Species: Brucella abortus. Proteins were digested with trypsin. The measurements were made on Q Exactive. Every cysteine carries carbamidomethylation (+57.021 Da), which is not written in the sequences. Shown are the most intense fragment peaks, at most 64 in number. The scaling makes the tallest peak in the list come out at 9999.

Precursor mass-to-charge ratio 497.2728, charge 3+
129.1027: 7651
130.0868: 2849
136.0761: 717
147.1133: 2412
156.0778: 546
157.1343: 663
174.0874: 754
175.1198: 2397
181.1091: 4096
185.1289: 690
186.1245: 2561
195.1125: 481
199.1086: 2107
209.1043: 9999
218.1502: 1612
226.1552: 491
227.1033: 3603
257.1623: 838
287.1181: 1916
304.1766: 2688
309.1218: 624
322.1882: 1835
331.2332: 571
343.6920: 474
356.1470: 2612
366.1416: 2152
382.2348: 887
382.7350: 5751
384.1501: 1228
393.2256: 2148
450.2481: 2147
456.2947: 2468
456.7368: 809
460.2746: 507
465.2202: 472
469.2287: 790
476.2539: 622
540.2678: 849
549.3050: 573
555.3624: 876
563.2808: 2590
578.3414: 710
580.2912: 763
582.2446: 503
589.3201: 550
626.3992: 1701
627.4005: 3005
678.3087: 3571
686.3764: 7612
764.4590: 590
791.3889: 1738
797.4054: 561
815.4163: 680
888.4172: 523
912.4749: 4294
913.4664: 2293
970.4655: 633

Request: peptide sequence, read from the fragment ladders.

Charge 3+ and m/z 497.2728 put the neutral mass of the precursor at 1488.797 Da.

y ions, from the C-terminus, starting at water plus a proton (19.018):
y1 147.1133: +128.0955 = K
y2 218.1502: +71.0369 = A
y3 331.2332: +113.0830 = L/I
y4 460.2746: +129.0414 = E
y5 589.3201: +129.0455 = E
y6 686.3764: +97.0563 = P
y7 815.4163: +129.0399 = E
y8 912.4749: +97.0586 = P
Delta mass, final y ion to intact peptide (MH+): 577.33 = residues left unassigned

With a proton (1.007) as the starting point, the b ladder from the N-terminus reads:
b2 209.1043: +208.0970 = a gap, perhaps A + H
b3 322.1882: +113.0839 = L/I
b4 393.2256: +71.0374 = A
b5 450.2481: +57.0225 = G
b6 578.3414: +128.0933 = K

What the steps support is (208.0970 Da)LAGKPEPEELAK; they leave the rest open. Leu and Ile weigh the same, so both are written L.

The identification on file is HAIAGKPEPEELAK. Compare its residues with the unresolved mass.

208.0970 = HA (calculated 208.096)
Its calculated mass is 1488.794 Da, and the precursor gives 1488.797.

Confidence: very high
Identified fragments:
129.1027 → y1-H2O
130.0868 → y1-NH3
147.1133 → y1
157.1343 → int(AI-CO)
181.1091 → a2
185.1289 → int(AI)
186.1245 → int(GK)
199.1086 → int(PE-CO)
209.1043 → b2
218.1502 → y2
226.1552 → int(KP)
227.1033 → int(PE)
257.1623 → int(AGK)
304.1766 → b3-H2O
322.1882 → b3
331.2332 → y3
343.6920 → y6^2+
356.1470 → int(EPE)
393.2256 → b4
450.2481 → b5
456.7368 → y8^2+
460.2746 → y4
469.2287 → int(PEEL)
540.2678 → int(PEELA)
549.3050 → y10^2+
578.3414 → b6
580.2912 → b11^2+
582.2446 → int(PEPEE)
589.3201 → y5
686.3764 → y6
797.4054 → y7-H2O
815.4163 → y7
912.4749 → y8